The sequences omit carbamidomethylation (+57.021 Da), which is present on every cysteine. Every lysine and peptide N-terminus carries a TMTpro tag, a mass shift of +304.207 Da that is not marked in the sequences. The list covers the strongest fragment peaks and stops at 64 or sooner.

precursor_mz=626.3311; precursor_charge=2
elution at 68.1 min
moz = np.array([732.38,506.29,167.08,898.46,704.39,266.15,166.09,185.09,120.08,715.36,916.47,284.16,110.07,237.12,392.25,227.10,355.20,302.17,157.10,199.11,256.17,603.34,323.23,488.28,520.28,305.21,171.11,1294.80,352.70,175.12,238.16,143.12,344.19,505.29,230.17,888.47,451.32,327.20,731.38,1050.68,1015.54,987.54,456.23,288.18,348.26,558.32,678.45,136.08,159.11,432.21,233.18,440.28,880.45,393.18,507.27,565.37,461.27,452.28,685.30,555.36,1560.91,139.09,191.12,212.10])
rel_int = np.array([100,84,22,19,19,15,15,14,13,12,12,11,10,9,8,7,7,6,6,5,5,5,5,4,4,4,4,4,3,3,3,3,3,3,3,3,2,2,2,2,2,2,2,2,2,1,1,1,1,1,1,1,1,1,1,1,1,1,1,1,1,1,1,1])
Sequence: SNPEPSVAF
Chance of being right: 0.99
Modified residues: only the fixed ones | Calculated monoisotopic mass: 1250.6468 Da | Mass error: +0.7 ppm | Explained intensity: 83% | Specificity: one end was not made by the enzyme | Order taken from the database: P5-S6
Annotation: 120.08 [immonium F], 143.12 [internal VA-28], 157.10 [internal PS-28], 166.09 [y(1)], 167.08 [internal PS-18], 171.11 [internal VA], 185.09 [internal PS], 199.11 [internal PE-28], 212.10 [internal NP], 227.10 [internal PE], 237.12 [y(2)], 266.15 [internal PSV-18], 284.16 [internal PSV], 305.21 [intact tag], 355.20 [internal PSVA], 392.25 [b(1)], 488.28 [b(2)-18], 506.29 [b(2)], 520.28 [y(5)], 603.34 [b(3)], 704.39 [a(4)], 715.36 [b(4)-17], 732.38 [b(4)], 888.47 [a(6)], 898.46 [b(6)-18], 916.47 [b(6)], 987.54 [a(7)], 1015.54 [b(7)]

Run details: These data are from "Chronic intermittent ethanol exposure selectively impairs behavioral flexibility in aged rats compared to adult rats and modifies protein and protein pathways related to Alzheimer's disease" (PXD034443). This sample is of Rattus norvegicus origin. Experimental condition: material: hippocampus; time: aged (70 weeks old at start); tmt mix: ethanol gavage and water gavage rats; fraction: 15. Proteins were proteolysed with trypsin. The experiment used Q Exactive HF as its mass spectrometer.